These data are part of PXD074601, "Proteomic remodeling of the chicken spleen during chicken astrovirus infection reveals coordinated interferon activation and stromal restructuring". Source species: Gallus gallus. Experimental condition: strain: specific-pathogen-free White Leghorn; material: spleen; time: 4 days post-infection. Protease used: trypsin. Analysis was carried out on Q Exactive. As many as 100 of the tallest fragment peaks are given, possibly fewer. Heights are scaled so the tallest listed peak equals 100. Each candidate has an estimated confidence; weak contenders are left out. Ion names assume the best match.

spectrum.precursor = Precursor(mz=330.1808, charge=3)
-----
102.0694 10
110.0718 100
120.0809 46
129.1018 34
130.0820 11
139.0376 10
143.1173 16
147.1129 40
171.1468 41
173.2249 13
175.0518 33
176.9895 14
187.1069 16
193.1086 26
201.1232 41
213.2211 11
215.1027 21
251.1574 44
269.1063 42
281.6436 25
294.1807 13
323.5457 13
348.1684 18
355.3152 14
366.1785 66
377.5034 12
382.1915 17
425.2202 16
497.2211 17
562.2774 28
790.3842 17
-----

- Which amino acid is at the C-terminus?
  It is lysine (K).

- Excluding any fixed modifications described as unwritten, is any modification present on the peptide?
  No.

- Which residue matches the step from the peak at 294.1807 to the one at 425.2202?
  The observed gap, 131.0395, agrees with the residue mass of methionine (M), 131.0405.

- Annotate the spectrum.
  y1	147.1129
y2	294.1807
y3	425.2202
y4	562.2774
y4^2+	281.6436
y6	790.3842
y1-H2O	129.1018
a2	171.1468
internal DIH	366.1785
internal IHM	382.1915
immonium H	110.0718
immonium F	120.0809

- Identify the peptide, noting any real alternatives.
  VVDIHMFK, confident, 99%